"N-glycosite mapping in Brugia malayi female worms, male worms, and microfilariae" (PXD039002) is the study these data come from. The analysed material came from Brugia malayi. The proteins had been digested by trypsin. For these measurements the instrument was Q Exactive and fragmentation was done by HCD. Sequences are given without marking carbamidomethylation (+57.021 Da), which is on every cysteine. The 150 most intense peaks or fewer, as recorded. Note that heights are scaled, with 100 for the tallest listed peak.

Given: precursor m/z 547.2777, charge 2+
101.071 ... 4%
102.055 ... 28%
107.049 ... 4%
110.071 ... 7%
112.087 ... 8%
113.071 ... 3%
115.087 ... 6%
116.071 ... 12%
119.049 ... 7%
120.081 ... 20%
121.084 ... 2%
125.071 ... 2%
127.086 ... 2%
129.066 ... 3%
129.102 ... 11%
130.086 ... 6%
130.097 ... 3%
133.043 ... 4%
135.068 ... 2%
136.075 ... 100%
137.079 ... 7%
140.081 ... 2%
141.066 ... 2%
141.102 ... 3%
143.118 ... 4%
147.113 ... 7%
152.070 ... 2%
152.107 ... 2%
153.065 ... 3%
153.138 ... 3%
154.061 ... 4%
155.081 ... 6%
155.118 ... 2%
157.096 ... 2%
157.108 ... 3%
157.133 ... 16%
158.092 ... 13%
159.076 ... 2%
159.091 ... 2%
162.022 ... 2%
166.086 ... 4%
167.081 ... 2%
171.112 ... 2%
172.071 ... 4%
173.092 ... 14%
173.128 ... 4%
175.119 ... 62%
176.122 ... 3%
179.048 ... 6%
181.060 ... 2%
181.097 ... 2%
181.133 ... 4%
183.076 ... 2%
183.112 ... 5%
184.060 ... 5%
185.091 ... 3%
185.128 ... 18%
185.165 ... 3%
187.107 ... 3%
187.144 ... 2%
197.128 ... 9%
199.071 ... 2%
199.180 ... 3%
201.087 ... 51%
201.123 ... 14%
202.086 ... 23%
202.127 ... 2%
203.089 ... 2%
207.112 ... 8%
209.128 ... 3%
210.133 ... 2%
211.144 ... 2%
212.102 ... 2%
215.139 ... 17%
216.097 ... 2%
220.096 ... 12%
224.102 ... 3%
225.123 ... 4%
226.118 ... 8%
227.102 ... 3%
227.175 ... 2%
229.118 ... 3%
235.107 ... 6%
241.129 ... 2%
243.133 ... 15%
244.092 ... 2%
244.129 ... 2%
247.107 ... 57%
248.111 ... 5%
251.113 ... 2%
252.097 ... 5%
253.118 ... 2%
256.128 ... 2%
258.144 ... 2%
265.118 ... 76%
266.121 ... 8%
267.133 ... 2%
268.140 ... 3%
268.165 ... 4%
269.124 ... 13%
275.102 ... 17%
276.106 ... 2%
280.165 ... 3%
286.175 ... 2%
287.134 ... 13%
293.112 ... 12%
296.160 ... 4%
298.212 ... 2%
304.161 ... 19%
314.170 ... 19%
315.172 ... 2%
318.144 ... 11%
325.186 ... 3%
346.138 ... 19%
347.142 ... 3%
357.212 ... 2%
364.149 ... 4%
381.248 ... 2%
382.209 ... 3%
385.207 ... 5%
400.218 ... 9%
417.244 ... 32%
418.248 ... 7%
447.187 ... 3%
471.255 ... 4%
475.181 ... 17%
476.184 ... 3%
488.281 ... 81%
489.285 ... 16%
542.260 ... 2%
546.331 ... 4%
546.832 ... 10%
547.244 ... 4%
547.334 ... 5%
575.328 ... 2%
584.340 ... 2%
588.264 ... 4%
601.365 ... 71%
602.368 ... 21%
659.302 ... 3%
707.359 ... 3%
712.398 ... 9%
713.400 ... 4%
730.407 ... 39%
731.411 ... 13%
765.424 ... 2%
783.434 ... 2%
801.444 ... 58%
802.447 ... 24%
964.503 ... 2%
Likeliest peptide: EYAELALER, 99%
Modified residues: none
Elemental formula: C48H76N12O17
Neutral mass: 1092.541 Da
Peaks accounted for:
- a1+, 102.055
- R-NH3 immonium, 112.087
- Y immonium, 136.075
- Y immonium isotope, 137.079
- y1-H2O+, 157.108
- internal LA-CO, 157.133
- y1-NH3+, 158.092
- internal AE-CO, 173.092
- y1+, 175.119
- y1+ isotope, 176.122
- internal AE-H2O, 183.076
- internal LA, 185.128
- internal AE, 201.087
- internal YA-CO, 207.112
- internal EL-CO, 215.139
- internal EL-H2O, 225.123
- internal YA, 235.107
- internal EL, 243.133
- a2+, 265.118
- a2+ isotope, 266.121
- b2-H2O+, 275.102
- b2-H2O+ isotope, 276.106
- y2-NH3+, 287.134
- b2+, 293.112
- internal AEL-H2O, 296.160
- internal LAL, 298.212
- y2+, 304.161
- internal AEL, 314.170
- internal AEL isotope, 315.172
- b3-H2O+, 346.138
- b3-H2O+ isotope, 347.142
- b3+, 364.149
- internal AELA, 385.207
- y3-NH3+, 400.218
- y3+, 417.244
- y3+ isotope, 418.248
- y4-NH3+, 471.255
- b4-H2O+, 475.181
- b4-H2O+ isotope, 476.184
- y4+, 488.281
- y4+ isotope, 489.285
- y5-NH3+, 584.340
- b5-H2O+, 588.264
- y5+, 601.365
- y5+ isotope, 602.368
- b6-H2O+, 659.302
- y6-H2O+, 712.398
- y6-H2O+ isotope, 713.400
- y6+, 730.407
- y6+ isotope, 731.411
- y7-H2O+, 783.434
- y7+, 801.444
- y7+ isotope, 802.447
- y8+, 964.503